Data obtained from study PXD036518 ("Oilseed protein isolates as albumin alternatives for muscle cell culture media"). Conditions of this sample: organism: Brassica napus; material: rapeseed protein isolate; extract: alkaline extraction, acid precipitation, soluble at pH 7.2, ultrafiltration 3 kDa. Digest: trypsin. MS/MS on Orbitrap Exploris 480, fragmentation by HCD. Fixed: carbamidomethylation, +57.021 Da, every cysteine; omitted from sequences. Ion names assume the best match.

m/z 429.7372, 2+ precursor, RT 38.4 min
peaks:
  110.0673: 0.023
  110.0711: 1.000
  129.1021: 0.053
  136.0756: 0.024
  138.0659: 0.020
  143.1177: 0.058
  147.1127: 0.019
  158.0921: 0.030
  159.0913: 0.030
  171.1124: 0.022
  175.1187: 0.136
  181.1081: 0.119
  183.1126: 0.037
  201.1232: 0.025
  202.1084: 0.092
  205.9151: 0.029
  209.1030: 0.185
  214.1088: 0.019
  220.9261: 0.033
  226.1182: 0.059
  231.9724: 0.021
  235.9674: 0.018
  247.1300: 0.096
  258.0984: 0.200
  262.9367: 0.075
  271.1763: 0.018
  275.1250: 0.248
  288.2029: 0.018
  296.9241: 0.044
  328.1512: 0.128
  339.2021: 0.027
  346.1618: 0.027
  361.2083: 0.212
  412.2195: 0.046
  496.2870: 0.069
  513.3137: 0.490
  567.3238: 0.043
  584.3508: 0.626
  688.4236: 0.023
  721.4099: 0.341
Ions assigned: 175.1187 -> y1 +R; 288.2029 -> y2 +L; 513.3137 -> y4 +PQ; 584.3508 -> y5 +A; 721.4099 -> y6 +H; 361.2083 -> y6++; 275.1250 -> b2 +HH; 346.1618 -> b3 +A; 158.0921 -> y1-NH3; 271.1763 -> y2-NH3; 496.2870 -> y4-NH3; 567.3238 -> y5-NH3; 328.1512 -> b3-H2O; 247.1300 -> a2; 181.1081 -> internal-HA-CO; 209.1030 -> internal-HA; 226.1182 -> internal-PQ; 339.2021 -> internal-PQL; 110.0711 -> imm H
Call: HHAPQLR - 0.99
Modified residues: none; Chemical formula: C37H59N15O9; Theoretical neutral mass: 857.4620 Da; Share of listed intensity explained: 81%; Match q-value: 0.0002; Cleavage: one end was not made by the enzyme; Order not fixed by the main ion series: P4-Q5